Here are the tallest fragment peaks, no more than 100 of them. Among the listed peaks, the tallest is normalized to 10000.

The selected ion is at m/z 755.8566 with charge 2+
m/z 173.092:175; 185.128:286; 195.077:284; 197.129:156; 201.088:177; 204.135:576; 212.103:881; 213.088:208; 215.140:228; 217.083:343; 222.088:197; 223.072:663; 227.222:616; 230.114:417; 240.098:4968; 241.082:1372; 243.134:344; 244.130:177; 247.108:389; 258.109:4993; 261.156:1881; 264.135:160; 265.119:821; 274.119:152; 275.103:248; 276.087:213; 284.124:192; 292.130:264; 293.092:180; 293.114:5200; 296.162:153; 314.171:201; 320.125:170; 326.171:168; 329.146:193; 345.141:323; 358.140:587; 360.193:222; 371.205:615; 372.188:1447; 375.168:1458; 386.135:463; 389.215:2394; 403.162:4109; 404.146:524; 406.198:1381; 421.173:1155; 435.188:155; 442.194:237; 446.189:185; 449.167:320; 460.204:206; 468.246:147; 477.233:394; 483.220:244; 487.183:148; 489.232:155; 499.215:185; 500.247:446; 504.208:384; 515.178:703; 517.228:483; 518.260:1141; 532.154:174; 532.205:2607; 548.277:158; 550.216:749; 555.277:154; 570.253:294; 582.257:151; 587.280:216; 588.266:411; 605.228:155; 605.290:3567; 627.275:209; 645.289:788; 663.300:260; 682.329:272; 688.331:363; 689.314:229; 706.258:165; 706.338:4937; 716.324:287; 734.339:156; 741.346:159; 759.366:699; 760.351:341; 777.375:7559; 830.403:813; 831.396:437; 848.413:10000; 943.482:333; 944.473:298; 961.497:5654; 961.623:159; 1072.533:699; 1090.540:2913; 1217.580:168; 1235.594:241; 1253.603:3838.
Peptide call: EQYELAATSEQGGK
ID confidence: 0.99
Modifications: none | Formula: C63H99N17O26 | Calculated mass: 1509.6947 Da | Matched intensity: 86% | Bonds covered: 11 of 13 | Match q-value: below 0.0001 | Species: Danio rerio | Residues the ladder does not order: E1-Q2, G13-K14
Peak assignments: 173.09 is int AT; 185.13 is int LA; 204.14 is y2; 215.14 is int EL-CO; 217.08 is int SE; 230.11 is a2; 240.10 is b2-H2O; 241.08 is b2-NH3; 243.13 is int EL; 244.13 is y3-NH3; 258.11 is b2; 261.16 is y3; 264.14 is int QY-CO; 265.12 is int YE-CO; 275.10 is int YE-H2O; 292.13 is int QY; 293.11 is int YE; 296.16 is int ELA-H2O; 314.17 is int ELA; 345.14 is int SEQ; 371.21 is y4-H2O; 372.19 is y4-NH3; 389.22 is y4; 403.16 is b3-H2O; 404.15 is b3-NH3; 406.20 is int YEL; 421.17 is b3; 446.19 is int TSEQ; 477.23 is int YELA; 500.25 is y5-H2O; 518.26 is y5; 532.21 is b4-H2O; 550.22 is b4; 587.28 is y6-H2O; 588.27 is y6-NH3; 605.29 is y6; 645.29 is b5-H2O; 663.30 is b5; 682.33 is y13-H2O++; 688.33 is y7-H2O; 689.31 is y7-NH3; 706.34 is y7; 716.32 is b6-H2O; 734.34 is b6; 759.37 is y8-H2O; 760.35 is y8-NH3; 777.38 is y8; 830.40 is y9-H2O; 848.41 is y9; 943.48 is y10-H2O; 944.47 is y10-NH3; 961.50 is y10; 1072.53 is y11-H2O; 1090.54 is y11; 1235.59 is y12-H2O; 1253.60 is y12

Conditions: The material is from Danio rerio. The sample was digested using trypsin. Precursor fragmentation: HCD.